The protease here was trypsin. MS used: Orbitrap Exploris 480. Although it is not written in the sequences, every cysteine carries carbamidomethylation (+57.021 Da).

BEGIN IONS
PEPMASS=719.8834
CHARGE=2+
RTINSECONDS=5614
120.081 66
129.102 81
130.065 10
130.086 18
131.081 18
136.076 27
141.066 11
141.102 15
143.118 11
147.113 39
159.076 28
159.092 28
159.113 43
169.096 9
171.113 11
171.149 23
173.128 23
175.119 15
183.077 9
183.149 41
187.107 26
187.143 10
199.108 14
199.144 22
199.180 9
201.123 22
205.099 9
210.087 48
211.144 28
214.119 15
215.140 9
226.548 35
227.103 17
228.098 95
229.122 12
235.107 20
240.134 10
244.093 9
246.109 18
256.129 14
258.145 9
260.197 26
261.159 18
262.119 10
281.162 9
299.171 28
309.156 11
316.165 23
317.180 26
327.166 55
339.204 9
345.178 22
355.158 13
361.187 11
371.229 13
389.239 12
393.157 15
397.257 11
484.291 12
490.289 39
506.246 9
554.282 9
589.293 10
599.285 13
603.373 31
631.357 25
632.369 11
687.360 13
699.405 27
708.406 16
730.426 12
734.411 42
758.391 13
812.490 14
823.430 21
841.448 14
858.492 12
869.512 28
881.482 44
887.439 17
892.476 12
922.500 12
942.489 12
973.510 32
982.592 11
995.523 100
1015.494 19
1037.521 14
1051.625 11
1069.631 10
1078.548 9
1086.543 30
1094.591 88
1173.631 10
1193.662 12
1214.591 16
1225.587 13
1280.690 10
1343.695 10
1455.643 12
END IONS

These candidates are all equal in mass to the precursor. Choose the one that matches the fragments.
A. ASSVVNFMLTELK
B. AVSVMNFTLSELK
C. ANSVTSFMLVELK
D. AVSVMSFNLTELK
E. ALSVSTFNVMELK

Which one? A, ASSVVNFMLTELK. How many b and y ions does each candidate match? 14 for A, 5 for B, 3 for C, 7 for D and 4 for E.

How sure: very high
Fragment assignments:
995.523  y8+
228.098  b3-H2O+
1094.591  y9+
129.102  y1-H2O+
120.081  imm. F
327.166  b4-H2O+
881.482  y7+
734.411  y6+
490.289  y4+
147.113  y1+
603.373  y5+
159.076  b2+
260.197  y2+
317.180  a4+
345.178  b4+
246.109  b3+
131.081  a2+
130.086  y1-NH3+
393.157  internal NFM
371.229  y3-H2O+
389.239  y3+
1193.662  y10+
141.066  b2-H2O+
361.187  internal VNF
1280.690  y11+
506.246  internal NFML
Another precursor seems to contribute: KLNTELIGLSIDQVFSHIK, charge 3, m/z 719.07; its peaks: y3+ 397.257, y4+ 484.291, y5+ 631.357, b6+ 699.405, y6+ 730.426, b7+ 812.490, b8+ 869.512, y8+ 973.510, b9+ 982.592, b10+ 1069.631, y10+ 1173.631